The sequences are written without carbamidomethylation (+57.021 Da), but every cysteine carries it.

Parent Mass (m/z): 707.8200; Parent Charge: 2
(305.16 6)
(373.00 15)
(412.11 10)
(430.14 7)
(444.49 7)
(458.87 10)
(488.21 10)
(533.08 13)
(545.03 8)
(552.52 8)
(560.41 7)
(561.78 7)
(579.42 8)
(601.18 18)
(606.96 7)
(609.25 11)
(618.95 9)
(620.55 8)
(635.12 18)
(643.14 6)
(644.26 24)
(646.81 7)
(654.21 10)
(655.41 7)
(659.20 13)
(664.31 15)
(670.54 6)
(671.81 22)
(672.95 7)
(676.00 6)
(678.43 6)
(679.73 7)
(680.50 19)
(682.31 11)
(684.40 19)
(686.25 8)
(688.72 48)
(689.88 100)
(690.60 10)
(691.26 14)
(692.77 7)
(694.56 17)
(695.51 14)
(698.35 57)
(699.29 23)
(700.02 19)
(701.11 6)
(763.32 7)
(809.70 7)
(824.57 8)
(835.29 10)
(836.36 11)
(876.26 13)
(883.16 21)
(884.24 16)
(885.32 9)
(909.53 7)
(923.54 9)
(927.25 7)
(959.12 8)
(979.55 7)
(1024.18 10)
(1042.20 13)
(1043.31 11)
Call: VDSDDPAAGVDPEK
ID confidence: 90%
Elemental formula: C58H91N15O26
Calculated monoisotopic mass: 1413.6260 Da
Backbone bonds with an ion: 5 of 13
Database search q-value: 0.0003
Order not fixed by the main ion series: V1-D5, P6-A7, G9-V10, P12-K14
Annotation: y3 = 373.00 | y4 = 488.21 | a6 or y12^2 = 601.18 | y6 = 644.26 | precursor-H2O^2 = 698.35 | b7 = 700.02 | b7 13C = 701.11 | y9 = 883.16 | b10 = 927.25 | b11-H2O = 1024.18 | b11 = 1042.20

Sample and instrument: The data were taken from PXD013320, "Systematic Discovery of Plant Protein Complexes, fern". This one is from Ceratopteris richardii. Sample conditions: run type: fraction series; material: frond extract; extract: native extract, size exclusion chromatography. Proteolysis was carried out with trypsin. Analysis was carried out on Orbitrap Fusion. The fragment scans are low resolution (about ±0.5 m/z).